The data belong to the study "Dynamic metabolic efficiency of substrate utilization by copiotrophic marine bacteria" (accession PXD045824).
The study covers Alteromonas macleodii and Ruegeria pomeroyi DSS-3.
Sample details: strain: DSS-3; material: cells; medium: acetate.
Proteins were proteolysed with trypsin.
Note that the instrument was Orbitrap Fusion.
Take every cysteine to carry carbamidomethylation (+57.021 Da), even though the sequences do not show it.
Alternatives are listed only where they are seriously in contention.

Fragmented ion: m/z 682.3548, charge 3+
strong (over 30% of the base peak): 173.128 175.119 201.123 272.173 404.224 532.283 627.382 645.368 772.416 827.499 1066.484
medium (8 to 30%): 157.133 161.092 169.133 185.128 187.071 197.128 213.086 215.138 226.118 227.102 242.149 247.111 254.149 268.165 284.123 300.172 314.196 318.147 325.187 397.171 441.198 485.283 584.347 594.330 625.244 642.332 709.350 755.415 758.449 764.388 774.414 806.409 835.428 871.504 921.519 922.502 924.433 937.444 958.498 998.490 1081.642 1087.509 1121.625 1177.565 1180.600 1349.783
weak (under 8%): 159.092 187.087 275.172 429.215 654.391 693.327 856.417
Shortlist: {"TVPADPDEVSLYLLQGTAR": "probable, 90%"}
Formula: C90H145N23O31; Calculated monoisotopic mass: 2044.0477 Da; Precursor error: -2.5 ppm; Intensity explained: 35%; Bond coverage: 8 of 18; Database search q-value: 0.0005; From protein: HutD family protein (SPO2147, Q5LRI1); Taxon: Ruegeria pomeroyi
Interpreted peaks: 175.119 -> y1 +R, 404.224 -> y4 +GTA, 532.283 -> y5 +Q, 645.368 -> y6 +L, 758.449 -> y7 +L, 921.519 -> y8 +Y, 1121.625 -> y10 +SL, 201.123 -> b2 +TV, 924.433 -> b9, 772.416 -> y14-H2O++, 173.128 -> a2, 268.165 -> internal VPA, 284.123 -> internal PAD, 441.198 -> internal PDEV, 625.244 -> internal PADPDE